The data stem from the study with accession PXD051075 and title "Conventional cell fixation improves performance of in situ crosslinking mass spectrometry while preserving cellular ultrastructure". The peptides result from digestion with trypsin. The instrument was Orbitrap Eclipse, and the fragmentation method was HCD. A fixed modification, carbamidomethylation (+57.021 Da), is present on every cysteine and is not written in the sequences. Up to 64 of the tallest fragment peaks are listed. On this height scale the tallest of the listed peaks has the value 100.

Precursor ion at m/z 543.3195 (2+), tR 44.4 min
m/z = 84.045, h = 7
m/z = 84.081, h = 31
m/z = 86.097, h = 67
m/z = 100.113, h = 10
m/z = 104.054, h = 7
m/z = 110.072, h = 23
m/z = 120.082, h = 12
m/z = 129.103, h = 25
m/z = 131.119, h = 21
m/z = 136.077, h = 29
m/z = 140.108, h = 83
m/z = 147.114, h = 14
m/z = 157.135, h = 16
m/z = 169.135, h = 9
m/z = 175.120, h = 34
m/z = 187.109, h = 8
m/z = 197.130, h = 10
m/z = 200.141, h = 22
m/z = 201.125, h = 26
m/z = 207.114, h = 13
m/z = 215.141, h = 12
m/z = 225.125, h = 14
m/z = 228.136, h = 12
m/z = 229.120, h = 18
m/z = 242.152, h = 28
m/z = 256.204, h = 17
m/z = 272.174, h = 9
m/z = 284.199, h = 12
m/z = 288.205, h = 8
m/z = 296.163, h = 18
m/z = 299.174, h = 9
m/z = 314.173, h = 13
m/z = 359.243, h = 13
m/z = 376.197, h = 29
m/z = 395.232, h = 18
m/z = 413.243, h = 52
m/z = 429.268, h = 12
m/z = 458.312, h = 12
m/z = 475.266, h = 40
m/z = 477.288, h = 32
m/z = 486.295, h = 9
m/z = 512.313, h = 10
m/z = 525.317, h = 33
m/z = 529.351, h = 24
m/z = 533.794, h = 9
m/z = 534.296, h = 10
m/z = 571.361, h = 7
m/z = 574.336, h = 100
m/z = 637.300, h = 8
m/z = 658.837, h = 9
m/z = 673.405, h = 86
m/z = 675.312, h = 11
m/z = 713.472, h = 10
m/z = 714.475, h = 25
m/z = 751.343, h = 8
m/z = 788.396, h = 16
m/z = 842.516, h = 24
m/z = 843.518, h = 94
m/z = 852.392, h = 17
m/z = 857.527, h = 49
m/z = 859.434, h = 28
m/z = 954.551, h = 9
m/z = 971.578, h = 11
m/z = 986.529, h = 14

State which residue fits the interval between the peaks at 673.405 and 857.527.
They sit 184.122 apart, and that matches lysine (K) with propionylation (residue mass 184.121).

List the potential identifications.
VEK[Propionyl]VVVSNR
Probability correct: 0.90

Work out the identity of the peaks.
574.336 [y5+], 673.405 [y6+], 413.243 [b3+], 857.527 [y7+], 475.266 [y4+], 175.120 [y1+], 376.197 [y3+], 201.125 [a2+], 395.232 [b3-H2O+], 229.120 [b2+], 429.268 [y7++], 512.313 [b4+], 84.045 [imm(E-H2O)]